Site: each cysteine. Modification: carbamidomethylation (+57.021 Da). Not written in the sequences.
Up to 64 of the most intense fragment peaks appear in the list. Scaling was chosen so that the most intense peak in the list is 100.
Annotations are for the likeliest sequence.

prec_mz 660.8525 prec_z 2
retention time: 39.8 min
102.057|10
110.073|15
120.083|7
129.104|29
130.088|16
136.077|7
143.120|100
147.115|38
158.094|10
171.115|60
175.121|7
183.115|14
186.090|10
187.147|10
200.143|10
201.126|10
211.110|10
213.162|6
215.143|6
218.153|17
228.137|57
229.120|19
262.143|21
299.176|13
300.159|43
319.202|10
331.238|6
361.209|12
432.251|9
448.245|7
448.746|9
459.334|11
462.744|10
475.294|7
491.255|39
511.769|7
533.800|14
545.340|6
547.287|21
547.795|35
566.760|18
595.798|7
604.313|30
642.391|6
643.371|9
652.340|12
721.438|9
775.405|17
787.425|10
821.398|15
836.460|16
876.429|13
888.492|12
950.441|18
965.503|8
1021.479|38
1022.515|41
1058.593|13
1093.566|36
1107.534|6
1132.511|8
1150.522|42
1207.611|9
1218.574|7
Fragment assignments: 147.12: y1 +K | 218.15: y2 +A | 331.24: y3 +L | 459.33: y4 +K | 721.44: y6 +FD | 836.46: y7 +D | 965.50: y8 +E | 511.77: y9(2+) +G | 1093.57: y10 +A | 547.29: y10(2+) | 1207.61: y11 +N | 604.31: y11(2+) | 228.14: b2 +IN | 299.18: b3 +A | 129.10: y1-H2O | 130.09: y1-NH3 | 201.13: y2-NH3 | 595.80: y11-NH3(2+) | 211.11: b2-NH3 | 200.14: a2 | 652.34: precursor-NH3(2+) | 102.06: immonium E | 120.08: immonium F
Possible identities:
1. INAGEDFDKLAK, 0.99
Modifications: none
Chemical formula: C58H93N15O20
Calculated monoisotopic mass: 1319.6721 Da
Explained intensity: 34%
Cleavages seen: 10 of 11
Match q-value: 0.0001
Protein match: Foldase protein PrsA (prsA, A0AAW9K2S6)
Protein positions: 160-171
Species: Carnobacterium maltaromaticum
Neutral mass: 1319.690 Da

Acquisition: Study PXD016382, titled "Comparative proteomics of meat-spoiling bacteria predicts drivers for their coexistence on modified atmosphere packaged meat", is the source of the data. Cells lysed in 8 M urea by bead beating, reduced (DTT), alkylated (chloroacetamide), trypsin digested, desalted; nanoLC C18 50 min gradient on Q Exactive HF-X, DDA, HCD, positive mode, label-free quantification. The sample: material: bacterial cells; medium: meat simulation medium; time: exponential growth phase. enzyme=trypsin. Instrument = Q Exactive HF-X; fragmentation = HCD.